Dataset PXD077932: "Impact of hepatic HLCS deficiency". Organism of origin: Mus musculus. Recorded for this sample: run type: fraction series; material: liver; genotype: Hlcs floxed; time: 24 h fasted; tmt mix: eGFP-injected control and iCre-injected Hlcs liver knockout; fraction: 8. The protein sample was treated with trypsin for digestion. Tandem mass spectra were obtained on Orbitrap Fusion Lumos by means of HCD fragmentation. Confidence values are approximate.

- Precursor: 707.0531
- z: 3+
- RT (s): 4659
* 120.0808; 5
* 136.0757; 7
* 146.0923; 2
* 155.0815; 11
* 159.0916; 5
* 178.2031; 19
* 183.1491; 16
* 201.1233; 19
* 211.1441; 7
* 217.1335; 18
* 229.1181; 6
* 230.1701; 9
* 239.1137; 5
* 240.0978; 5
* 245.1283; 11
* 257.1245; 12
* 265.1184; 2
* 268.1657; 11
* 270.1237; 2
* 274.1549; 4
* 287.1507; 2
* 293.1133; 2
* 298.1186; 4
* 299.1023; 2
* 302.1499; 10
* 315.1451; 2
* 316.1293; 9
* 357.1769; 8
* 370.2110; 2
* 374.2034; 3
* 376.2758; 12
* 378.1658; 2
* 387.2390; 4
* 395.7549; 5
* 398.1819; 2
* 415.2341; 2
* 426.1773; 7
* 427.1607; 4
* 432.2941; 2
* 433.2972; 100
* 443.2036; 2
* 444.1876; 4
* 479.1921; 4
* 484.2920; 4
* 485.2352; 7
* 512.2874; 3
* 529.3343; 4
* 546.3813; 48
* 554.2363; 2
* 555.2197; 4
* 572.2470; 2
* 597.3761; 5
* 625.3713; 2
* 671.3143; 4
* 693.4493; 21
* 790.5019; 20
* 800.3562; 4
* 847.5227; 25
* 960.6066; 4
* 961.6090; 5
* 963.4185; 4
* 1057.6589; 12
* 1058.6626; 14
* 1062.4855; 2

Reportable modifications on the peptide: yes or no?
Yes - a TMT 6/10/11-plex tag on K16.

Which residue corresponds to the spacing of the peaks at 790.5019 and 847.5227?
Delta = 57.0208; match: glycine (G) (residue mass 57.0215).

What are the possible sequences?
DIQQWEYVPLGPFLGK[TMT6plex]
Assignment confidence: 0.99

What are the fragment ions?
y2 433.2972 | y3 546.3813 | y6 847.5227 | y4 693.4493 | y5 790.5019 | a2 201.1233 | int(PF-CO) 217.1335 | int(PL-CO) 183.1491 | y8+i 1058.6626 | y1 376.2758 | int(QQ) 257.1245 | y8 1057.6589 | int(PLG) 268.1657 | int(GP) 155.0815 | int(PF) 245.1283 | int(GPF) 302.1499 | whole tag 230.1701 | int(WE) 316.1293 | b3 357.1769 | b4 485.2352 | int(QWE-H2O) 426.1773 | Imm-Y 136.0757 | int(PL) 211.1441 | b2 229.1181 | Imm-F 120.0808 | Imm-W 159.0916 | y7+i 961.6090 | y5(2+) 395.7549 | y7 960.6066 | b6 800.3562 | b5 671.3143 | b7 963.4185 | int(WEY) 479.1921 | int(WE-H2O) 298.1186 | y5-NH3(2+) 387.2390 | int(QWE) 444.1876 | y8(2+) 529.3343 | int(PLGPF) 512.2874 | int(QW) 315.1451 | int(EY-CO) 265.1184 | int(EY) 293.1133 | int(LGPF) 415.2341 | b8 1062.4855 | int(QW-CO) 287.1507 | int(IQQ) 370.2110 | int(QQWE) 572.2470 | int(QQW) 443.2036 | int(PLGPFL) 625.3713